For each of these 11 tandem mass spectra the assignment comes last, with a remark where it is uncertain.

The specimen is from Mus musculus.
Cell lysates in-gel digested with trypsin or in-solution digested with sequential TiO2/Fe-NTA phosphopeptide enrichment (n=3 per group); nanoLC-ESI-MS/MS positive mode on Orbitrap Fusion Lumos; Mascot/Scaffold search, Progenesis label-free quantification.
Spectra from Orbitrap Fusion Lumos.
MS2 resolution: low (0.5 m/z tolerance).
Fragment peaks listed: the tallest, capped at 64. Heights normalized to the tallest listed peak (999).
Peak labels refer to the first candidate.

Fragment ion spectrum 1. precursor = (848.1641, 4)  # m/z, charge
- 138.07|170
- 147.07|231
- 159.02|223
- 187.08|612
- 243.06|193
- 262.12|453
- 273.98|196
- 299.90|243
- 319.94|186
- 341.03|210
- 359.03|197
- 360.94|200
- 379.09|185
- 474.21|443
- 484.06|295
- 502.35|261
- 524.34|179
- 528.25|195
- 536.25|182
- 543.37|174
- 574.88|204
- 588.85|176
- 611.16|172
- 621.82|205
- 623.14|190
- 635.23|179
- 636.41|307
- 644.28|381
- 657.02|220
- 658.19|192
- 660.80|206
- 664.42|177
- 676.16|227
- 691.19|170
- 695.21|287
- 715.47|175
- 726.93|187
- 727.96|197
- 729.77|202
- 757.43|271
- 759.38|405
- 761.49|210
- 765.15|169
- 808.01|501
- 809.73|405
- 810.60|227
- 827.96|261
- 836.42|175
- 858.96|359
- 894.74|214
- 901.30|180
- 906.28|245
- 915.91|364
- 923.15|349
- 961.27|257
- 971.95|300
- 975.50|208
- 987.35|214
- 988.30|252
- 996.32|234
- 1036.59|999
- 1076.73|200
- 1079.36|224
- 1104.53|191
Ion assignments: 147.07 y(1)+ +K; 262.12 y(2)+ +D; 474.21 y(4)+ +LV; 644.28 y(6)+ +AV; 759.38 y(7)+ +D; 975.50 y(9)+ +ES; 1104.53 y(10)+ +E; 187.08 b(2)+ +GE; 359.03 b(4)+ +AT; 858.96 b(16)++; 915.91 b(17)++ +L; 971.95 b(18)++ +L; 1036.59 b(19)++ +E; 809.73 b(16)-H3PO4++; 923.15 b(18)-H3PO4++; 159.02 a(2)+
Call: GEATDLLRGSS(ph)PDVHTLLEITEESDAVLVDK
How sure: 0.70
Other possibilities: GEATDLLRGS(ph)SPDVHTLLEITEESDAVLVDK (prob. 0.15); GEAT(ph)DLLRGSSPDVHTLLEITEESDAVLVDK (prob. 0.15)
Organism: Mus musculus
Neutral mass: 3388.627 Da

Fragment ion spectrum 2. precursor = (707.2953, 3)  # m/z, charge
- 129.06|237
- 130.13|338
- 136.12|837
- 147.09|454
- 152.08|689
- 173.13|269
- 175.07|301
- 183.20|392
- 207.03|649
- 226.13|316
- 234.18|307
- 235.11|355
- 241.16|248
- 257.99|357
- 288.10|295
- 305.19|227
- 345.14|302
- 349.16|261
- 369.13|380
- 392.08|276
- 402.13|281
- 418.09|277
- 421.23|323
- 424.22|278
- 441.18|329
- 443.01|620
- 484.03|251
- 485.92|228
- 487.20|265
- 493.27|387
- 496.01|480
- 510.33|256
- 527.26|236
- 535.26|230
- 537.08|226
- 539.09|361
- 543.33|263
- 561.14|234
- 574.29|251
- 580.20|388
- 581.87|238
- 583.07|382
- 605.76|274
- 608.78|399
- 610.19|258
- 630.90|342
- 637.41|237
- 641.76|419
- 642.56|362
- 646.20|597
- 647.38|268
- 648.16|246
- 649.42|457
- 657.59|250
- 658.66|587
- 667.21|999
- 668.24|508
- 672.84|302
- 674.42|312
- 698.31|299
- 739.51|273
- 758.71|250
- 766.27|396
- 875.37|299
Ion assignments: 147.09 y(1)+ +K; 234.18 y(2)+ +S; 305.19 y(3)+ +A; 392.08 y(4)+ +S; 493.27 y(5)+ +T; 580.20 y(6)+ +S; 667.21 y(7)+ +S; 766.27 y(8)+ +V; 672.84 y(14)++; 235.11 b(2)+ +SF; 349.16 b(3)+ +N; 129.06 y(1)-H2O+; 288.10 y(3)-NH3+; 207.03 a(2)+; 674.42 precursor-H3PO4+++; 136.12 imm(Y); 668.24 y(7)+ M+1
Call: SFNYS(ph)PSSSTSEVSSTSASK
How sure: 0.65
Other possibilities: SFNYSPSSSTS(ph)EVSSTSASK (prob. 0.05); SFNYSPSSS(ph)TSEVSSTSASK (prob. 0.05); SFNYSPS(ph)SSTSEVSSTSASK (prob. 0.05)
Organism: Mus musculus
Neutral mass: 2118.864 Da

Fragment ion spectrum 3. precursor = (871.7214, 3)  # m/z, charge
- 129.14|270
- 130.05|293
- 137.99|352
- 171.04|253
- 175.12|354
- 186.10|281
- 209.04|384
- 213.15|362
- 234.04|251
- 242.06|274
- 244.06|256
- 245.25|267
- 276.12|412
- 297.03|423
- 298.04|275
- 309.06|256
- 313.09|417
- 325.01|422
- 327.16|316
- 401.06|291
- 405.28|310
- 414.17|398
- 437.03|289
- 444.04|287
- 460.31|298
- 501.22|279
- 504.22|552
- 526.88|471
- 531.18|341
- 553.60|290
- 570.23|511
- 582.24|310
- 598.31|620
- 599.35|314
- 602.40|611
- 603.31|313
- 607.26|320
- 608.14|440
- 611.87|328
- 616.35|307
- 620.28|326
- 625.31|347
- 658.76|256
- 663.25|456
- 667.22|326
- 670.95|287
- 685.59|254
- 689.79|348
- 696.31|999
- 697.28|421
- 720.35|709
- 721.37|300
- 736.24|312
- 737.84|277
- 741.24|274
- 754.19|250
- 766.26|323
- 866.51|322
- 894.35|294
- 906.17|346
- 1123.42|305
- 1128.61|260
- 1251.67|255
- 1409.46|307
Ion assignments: 175.12 y(1)+ +R; 276.12 y(2)+ +T; 405.28 y(3)+ +E; 504.22 y(4)+ +V; 720.35 y(6)+ +TD; 1251.67 y(10)+; 244.06 b(2)+ +RS; 625.31 b(5)+ +S(ph)TL; 696.31 b(6)+ +A; 414.17 b(4)-H3PO4+; 607.26 b(5)-H2O+; 598.31 b(6)-H3PO4+; 553.60 b(11)-H3PO4++; 582.24 b(12)-H3PO4++; 741.24 b(15)-H3PO4++; 129.14 a(1)+; 313.09 b(5)++ or b(3)-H3PO4+; 599.35 b(6)-H3PO4+ M+1; 697.28 b(6)+ M+1; 721.37 y(6)+ M+1
Call: RSS(ph)TLAPAQPDGTESEWTDVETR
How sure: 0.65
Other possibilities: RS(ph)STLAPAQPDGTESEWTDVETR (prob. 0.25); RSST(ph)LAPAQPDGTESEWTDVETR (prob. 0.10)
Organism: Mus musculus
Neutral mass: 2612.142 Da

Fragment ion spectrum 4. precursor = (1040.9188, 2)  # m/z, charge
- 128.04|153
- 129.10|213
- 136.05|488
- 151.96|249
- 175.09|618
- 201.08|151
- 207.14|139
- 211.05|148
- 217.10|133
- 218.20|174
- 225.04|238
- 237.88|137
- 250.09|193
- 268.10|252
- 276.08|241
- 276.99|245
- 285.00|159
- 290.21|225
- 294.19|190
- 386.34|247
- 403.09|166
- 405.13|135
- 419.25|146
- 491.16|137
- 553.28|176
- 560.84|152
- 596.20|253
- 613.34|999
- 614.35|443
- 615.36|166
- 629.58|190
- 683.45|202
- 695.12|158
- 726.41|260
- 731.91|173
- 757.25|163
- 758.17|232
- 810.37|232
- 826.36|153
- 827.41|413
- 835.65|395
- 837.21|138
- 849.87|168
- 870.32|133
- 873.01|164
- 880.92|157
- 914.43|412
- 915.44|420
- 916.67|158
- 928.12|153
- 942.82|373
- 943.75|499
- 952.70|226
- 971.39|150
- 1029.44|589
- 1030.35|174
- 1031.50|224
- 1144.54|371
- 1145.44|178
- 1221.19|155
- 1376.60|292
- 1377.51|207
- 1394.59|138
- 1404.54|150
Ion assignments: 175.09 y(1)+ +R; 290.21 y(2)+ +D; 403.09 y(3)+ +I; 613.34 y(5)+ +PL; 726.41 y(6)+ +L; 827.41 y(7)+ +T; 914.43 y(8)+ +S; 1029.44 y(9)+ +D; 1144.54 y(10)+ +D; 1394.59 y(12)+ +SY; 849.87 y(14)++ +S(ph)H; 810.37 y(7)-NH3+; 1376.60 y(12)-H2O+; 285.00 b(3)-H3PO4+; 268.10 a(2)+; 757.25 b(6)-NH3+ or y(13)-H2O++; 136.05 imm(Y); 614.35 y(5)+ M+1; 1030.35 y(9)+ M+1; 1145.44 y(10)+ M+1; 1377.51 y(12)-H2O+ M+1
Call: S(ph)QSS(ph)HSYDDSTLPLIDR
How sure: 0.50
Other possibilities: S(ph)QSSHS(ph)YDDSTLPLIDR (prob. 0.25); SQS(ph)S(ph)HSYDDSTLPLIDR (prob. 0.10); S(ph)QS(ph)SHSYDDSTLPLIDR (prob. 0.05)
Organism: Mus musculus
Neutral mass: 2079.823 Da

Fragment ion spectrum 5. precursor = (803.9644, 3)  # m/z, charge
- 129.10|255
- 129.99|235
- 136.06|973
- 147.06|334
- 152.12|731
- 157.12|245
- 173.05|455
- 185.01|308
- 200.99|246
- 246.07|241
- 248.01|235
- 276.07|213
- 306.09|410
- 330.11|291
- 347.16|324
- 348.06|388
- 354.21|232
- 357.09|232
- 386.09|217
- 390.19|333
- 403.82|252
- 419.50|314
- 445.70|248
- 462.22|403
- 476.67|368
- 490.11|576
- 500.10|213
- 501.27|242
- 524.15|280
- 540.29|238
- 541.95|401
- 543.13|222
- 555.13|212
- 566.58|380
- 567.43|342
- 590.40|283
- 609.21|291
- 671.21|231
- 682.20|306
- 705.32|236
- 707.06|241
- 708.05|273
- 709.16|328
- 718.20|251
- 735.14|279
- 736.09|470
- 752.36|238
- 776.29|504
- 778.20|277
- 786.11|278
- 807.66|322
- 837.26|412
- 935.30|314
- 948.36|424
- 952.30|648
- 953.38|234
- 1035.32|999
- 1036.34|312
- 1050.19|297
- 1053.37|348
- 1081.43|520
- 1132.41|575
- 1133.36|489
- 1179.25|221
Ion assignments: -
Call: no reliable match
Neutral mass: 2408.871 Da

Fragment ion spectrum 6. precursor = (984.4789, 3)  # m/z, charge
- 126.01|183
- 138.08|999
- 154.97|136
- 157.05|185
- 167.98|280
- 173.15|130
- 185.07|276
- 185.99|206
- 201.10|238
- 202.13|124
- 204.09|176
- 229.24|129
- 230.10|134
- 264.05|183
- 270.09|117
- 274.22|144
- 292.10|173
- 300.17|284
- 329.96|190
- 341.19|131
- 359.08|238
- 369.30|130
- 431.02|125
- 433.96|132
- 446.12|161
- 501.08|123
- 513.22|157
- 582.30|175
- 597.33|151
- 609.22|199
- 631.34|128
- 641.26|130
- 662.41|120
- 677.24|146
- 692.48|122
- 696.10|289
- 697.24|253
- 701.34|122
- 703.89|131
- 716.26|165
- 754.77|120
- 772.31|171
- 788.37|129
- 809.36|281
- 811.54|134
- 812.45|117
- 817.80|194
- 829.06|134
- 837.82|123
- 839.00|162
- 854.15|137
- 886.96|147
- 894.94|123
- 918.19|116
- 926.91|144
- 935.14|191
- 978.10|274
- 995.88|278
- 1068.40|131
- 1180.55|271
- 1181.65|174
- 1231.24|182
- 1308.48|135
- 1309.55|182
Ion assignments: -
Call: no confident match
Neutral mass: 2950.415 Da

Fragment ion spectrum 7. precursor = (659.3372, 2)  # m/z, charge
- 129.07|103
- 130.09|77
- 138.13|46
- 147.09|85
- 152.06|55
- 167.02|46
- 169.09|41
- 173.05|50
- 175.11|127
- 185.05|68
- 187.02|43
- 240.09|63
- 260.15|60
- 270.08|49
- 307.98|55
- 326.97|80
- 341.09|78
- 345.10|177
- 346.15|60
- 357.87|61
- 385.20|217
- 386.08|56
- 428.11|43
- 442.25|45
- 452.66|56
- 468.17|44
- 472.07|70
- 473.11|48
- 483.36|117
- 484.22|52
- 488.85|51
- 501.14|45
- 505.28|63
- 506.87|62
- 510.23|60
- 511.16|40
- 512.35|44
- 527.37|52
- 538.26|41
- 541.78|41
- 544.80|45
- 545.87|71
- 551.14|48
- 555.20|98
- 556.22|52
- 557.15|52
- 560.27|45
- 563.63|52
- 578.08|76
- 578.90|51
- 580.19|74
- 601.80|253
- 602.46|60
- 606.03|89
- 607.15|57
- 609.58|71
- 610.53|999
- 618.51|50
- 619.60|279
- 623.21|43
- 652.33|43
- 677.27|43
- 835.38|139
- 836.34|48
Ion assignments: -
Call: unassigned
Neutral mass: 1316.660 Da

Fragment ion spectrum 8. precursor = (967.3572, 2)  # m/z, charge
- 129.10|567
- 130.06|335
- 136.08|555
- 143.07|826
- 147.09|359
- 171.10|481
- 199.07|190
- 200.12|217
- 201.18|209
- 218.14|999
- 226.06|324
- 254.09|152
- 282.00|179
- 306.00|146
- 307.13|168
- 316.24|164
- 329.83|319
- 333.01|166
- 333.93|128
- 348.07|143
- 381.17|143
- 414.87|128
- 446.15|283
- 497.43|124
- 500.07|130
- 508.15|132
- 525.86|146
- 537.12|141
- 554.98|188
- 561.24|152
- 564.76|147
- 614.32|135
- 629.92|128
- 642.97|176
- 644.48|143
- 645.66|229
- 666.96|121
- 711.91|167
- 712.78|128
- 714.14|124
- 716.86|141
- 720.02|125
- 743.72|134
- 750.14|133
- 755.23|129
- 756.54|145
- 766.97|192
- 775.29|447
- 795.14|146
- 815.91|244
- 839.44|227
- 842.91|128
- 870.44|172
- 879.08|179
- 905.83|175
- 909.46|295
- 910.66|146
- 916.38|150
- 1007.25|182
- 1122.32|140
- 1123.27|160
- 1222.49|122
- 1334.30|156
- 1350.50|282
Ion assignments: 147.09 y(1)+ +K; 218.14 y(2)+ +A; 333.01 y(3)+ +D; 446.15 y(4)+ +L; 561.24 y(5)+ +D; 870.44 y(7)+ +QT(ph); 1122.32 y(9)+ +DH; 171.10 b(2)+ +AV; 129.10 y(1)-H2O+; 200.12 y(2)-H2O+; 909.46 y(8)-H3PO4+; 143.07 a(2)+; 910.66 y(8)-H3PO4+ M+1
Call: AVES(ph)TDEDHQT(ph)DLDAK
How sure: 0.65
Other possibilities: AVEST(ph)DEDHQT(ph)DLDAK (prob. 0.30)
Organism: Mus musculus
Neutral mass: 1932.700 Da

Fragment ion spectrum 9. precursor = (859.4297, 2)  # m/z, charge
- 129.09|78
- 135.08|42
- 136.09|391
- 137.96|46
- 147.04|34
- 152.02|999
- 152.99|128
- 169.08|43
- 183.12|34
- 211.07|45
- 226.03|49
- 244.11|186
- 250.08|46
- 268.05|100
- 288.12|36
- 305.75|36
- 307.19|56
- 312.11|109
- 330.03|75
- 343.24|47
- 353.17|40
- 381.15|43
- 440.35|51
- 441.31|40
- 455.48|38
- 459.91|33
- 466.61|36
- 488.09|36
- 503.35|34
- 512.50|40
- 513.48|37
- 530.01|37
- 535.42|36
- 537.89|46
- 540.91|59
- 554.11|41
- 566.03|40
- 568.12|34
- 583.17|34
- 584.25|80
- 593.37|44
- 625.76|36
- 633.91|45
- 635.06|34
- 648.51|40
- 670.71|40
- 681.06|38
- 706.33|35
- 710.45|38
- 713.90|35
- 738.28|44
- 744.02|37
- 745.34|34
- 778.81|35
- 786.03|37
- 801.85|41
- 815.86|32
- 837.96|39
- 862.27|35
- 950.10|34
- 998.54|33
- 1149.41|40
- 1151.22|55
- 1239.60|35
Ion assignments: -
Call: unassigned
Neutral mass: 1716.845 Da

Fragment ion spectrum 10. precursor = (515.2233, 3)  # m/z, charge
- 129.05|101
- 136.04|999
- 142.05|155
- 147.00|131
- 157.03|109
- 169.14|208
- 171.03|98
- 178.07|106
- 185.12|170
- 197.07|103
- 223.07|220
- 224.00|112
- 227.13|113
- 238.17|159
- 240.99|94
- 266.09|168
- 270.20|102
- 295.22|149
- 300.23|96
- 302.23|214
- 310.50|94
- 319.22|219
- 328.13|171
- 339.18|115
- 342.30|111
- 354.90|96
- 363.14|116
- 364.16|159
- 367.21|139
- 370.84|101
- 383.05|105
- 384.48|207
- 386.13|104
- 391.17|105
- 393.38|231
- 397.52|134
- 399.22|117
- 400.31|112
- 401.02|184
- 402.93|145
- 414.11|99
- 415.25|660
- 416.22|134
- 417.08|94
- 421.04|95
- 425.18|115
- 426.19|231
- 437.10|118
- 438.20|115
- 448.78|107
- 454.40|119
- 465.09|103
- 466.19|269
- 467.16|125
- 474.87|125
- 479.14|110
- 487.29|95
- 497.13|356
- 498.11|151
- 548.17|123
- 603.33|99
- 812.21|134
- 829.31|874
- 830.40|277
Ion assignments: 319.22 y(3)+ +GSR; 466.19 y(4)+ +F; 603.33 y(5)+ +H; 829.31 y(7)+ +PE; 415.25 y(7)++; 812.21 b(7)+; 421.04 b(4)-H3PO4+; 223.07 a(2)+; 136.04 imm(Y); 830.40 y(7)+ M+1
Call: YSTS(ph)PVPEHFGSR
How sure: 0.60
Other possibilities: YS(ph)TSPVPEHFGSR (prob. 0.25); YST(ph)SPVPEHFGSR (prob. 0.10)
Organism: Mus musculus
Neutral mass: 1542.648 Da

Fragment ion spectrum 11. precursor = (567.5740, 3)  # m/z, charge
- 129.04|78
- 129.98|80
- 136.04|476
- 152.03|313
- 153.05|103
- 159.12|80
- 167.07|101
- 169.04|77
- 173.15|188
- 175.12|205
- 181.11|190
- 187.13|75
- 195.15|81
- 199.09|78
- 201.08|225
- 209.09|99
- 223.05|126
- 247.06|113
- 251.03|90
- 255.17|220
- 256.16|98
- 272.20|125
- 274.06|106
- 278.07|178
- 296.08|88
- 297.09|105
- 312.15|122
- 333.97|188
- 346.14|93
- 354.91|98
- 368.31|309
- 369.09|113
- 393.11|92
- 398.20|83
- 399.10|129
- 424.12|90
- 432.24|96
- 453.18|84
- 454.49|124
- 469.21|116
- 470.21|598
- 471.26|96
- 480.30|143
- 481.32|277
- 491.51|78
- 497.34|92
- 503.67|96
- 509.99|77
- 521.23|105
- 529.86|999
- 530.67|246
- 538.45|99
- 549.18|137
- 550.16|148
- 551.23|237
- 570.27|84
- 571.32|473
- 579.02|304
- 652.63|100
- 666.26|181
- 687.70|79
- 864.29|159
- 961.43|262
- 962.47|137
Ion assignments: 175.12 y(1)+ +R; 312.15 y(2)+ +H; 399.10 y(3)+ +S; 470.21 y(4)+ +A; 666.26 y(6)+ +PV; 579.02 y(10)++; 201.08 b(2)+ +IS; 453.18 y(4)-NH3+; 551.23 y(5)-H2O+; 368.31 y(7)-H3PO4++; 961.43 y(9)-H3PO4+; 346.14 b(3)-H2O+; 469.21 b(8)-H3PO4++; 173.15 a(2)+; 136.04 imm(Y); 471.26 y(4)+ M+1
Call: ISYT(ph)PPES(ph)PVASHR
How sure: 0.85
Other possibilities: IS(ph)YTPPES(ph)PVASHR (prob. 0.10)
Error: -0.4 ppm
Organism: Mus musculus
Neutral mass: 1699.700 Da